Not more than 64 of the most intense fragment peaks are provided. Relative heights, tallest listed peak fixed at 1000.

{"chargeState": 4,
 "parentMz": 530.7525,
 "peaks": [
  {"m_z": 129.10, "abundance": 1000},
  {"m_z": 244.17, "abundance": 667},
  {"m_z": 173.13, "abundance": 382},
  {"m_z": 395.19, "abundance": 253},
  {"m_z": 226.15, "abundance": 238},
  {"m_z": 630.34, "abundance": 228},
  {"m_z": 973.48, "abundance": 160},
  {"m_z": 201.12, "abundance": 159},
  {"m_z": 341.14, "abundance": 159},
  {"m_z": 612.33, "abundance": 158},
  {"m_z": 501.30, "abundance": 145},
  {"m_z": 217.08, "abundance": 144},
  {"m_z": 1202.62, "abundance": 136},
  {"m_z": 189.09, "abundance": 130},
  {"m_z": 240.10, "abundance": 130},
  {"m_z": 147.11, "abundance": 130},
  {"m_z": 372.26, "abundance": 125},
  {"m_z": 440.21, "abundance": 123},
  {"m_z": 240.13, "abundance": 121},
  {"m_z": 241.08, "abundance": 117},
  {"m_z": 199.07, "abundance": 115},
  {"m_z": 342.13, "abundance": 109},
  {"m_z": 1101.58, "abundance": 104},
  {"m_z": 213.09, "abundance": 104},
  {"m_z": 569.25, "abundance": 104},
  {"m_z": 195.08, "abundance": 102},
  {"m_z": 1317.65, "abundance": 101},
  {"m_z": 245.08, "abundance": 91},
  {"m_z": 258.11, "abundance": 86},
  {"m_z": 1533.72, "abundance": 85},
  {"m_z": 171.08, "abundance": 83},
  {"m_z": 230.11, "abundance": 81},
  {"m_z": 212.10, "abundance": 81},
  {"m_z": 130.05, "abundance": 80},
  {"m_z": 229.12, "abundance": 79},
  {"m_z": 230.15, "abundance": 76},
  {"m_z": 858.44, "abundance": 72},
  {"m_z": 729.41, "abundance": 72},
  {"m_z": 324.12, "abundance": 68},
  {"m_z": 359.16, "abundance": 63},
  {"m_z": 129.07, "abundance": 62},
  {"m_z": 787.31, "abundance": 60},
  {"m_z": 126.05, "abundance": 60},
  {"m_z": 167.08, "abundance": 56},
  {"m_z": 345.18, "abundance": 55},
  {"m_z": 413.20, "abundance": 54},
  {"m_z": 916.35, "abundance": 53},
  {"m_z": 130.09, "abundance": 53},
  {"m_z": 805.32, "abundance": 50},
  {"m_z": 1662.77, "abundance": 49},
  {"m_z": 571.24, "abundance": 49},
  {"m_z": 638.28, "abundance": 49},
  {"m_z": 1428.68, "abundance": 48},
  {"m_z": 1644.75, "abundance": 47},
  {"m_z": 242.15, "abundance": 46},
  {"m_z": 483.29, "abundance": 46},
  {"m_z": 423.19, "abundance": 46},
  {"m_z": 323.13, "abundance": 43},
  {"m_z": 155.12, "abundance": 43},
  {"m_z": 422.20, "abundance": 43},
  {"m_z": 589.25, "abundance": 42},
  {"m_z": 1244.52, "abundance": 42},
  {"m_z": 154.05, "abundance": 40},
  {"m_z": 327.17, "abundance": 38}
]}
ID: QETVESEDTKDEVEEKPK
Conf.: 99%
Not ruled out: nothing close
Modified residues: none
Formula: C87H142N22O39
Monoisotopic mass: 2118.9805 Da
Matched intensity: 78%
Bond coverage: 14 of 17
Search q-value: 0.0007
Order not fixed by the main ion series: Q1-E2, S6-E7, D11-E12
Peak annotations: y1 = 147.11, y2 = 244.17, y3 = 372.26, y4 = 501.30, y5 = 630.34, y6 = 729.41, y8 = 973.48, y9 = 1101.58, y10 = 1202.62, y11 = 1317.65, y13 = 1533.72, y14 = 1662.77, b2 = 258.11, b3 = 359.16, y1-H2O = 129.10, y1-NH3 = 130.09, y2-H2O = 226.15, y4-H2O = 483.29, y4-H2O 2+ = 242.15, y5-H2O = 612.33, y12-H2O = 1428.68, y14-H2O = 1644.75, b2-H2O = 240.10, b2-NH3 = 241.08, b3-H2O = 341.14, b3-NH3 = 342.13, b4-H2O = 440.21, b5-H2O = 569.25, b11-H2O = 1244.52, a2 = 230.11, TV-CO internal = 173.13, ES-CO internal = 189.09, ES-H2O internal = 199.07, TV internal = 201.12, ES internal = 217.08, VE internal = 229.12, TK internal = 230.15, ED internal = 245.08, DTK-H2O internal = 327.17, DTK internal = 345.18

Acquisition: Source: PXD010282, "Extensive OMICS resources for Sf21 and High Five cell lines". Species listed for the study: Spodoptera frugiperda and Trichoplusia ni. Experimental condition: strain: Sf21; material: cells; extract: tryptic peptides, high pH reversed-phase prefractionated; method: MaxQuant Andromeda peak list, HCD FTMS. Digested with trypsin. Fragment m/z values are singly charged equivalents where a charge could be assigned, and as recorded otherwise.